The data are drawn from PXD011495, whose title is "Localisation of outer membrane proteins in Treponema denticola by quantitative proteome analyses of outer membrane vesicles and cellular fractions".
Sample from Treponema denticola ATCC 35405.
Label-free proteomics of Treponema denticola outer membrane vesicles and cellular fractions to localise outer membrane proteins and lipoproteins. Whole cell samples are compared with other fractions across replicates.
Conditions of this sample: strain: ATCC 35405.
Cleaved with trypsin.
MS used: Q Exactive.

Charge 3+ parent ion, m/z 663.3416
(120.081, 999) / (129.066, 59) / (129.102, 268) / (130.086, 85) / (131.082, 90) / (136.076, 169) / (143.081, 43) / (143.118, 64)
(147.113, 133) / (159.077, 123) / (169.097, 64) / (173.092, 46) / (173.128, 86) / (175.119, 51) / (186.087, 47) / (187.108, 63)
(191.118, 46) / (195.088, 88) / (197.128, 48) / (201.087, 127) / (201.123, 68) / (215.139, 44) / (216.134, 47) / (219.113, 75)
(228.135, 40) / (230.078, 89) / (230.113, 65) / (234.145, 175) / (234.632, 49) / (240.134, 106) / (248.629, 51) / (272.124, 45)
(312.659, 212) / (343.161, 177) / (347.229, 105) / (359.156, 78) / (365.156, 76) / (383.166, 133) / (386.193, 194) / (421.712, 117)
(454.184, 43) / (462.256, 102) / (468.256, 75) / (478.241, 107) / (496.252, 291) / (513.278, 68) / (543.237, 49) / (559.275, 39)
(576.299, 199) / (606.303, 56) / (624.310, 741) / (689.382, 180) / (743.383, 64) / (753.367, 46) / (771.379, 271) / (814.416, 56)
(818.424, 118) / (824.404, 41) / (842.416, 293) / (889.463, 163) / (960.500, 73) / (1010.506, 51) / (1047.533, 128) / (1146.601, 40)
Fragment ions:
ion	m/z
y1	147.113
y2	234.145
y3	347.229
y4	462.256
y5	576.299
y6	689.382
y7	818.424
y8	889.463
y9	960.500
y10	1047.533
y11	1146.601
b2	195.088
b4	383.166
b5	496.252
b5^2	248.629
b6	624.310
b6^2	312.659
b7	771.379
b7^2	386.193
b8	842.416
b8^2	421.712
y1-18	129.102
y1-17	130.086
y2-18	216.134
y5-17	559.275
b4-18	365.156
b5-18	478.241
b6-18	606.303
b7-18	753.367
b8-18	824.404
b10-18	1010.506
a5	468.256
a7	743.383
a8	814.416
internal SA-28	131.082
internal AA	143.081
internal SA	159.077
internal VS-18	169.097
internal AE-28	173.092
internal LS-28	173.128
internal VS	187.108
internal FA-28	191.118
internal TI-18	197.128
internal AE	201.087
internal LS	201.123
internal TI	215.139
internal FA	219.113
internal IN	228.135
internal ND	230.078
internal SAA	230.113
internal AAE	272.124
internal IND	343.161
internal SAAE	359.156
immonium F	120.081
Rank 1: HGSTIQFAVSAAEINDLSK
Estimated confidence: secure, 99%
Lower-ranked matches: -
PTMs: none
Chemical formula: C86H138N24O30
Matched intensity: 91%
Backbone bonds with an ion: 16 of 18
Protein match: Uncharacterized protein (TDE_0843, Q73PF6)
Taxon: Treponema denticola